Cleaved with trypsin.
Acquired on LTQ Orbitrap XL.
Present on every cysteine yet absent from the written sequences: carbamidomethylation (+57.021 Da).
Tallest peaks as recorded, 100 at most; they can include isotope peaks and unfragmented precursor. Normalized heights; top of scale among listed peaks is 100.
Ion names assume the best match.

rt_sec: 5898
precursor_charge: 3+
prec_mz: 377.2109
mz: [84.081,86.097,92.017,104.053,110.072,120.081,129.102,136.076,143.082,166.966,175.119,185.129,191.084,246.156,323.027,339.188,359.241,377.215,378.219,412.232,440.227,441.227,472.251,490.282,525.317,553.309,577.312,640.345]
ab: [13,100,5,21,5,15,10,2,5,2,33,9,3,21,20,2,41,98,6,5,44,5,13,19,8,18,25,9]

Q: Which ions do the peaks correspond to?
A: 175.119 = y1 +R, 246.156 = y2 +A, 359.241 = y3 +I, 490.282 = y4 +M, 577.312 = y5 +S, 440.227 = b4, 553.309 = b5 +L, 640.345 = b6 +S, 412.232 = a4, 525.317 = a5, 185.129 = int. AL, 86.097 = immonium L/I, 104.053 = immonium M, 441.227 = b4 M+1

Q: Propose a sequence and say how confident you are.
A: DRPALSMIAR
How sure: 99%
Alternatives: n/a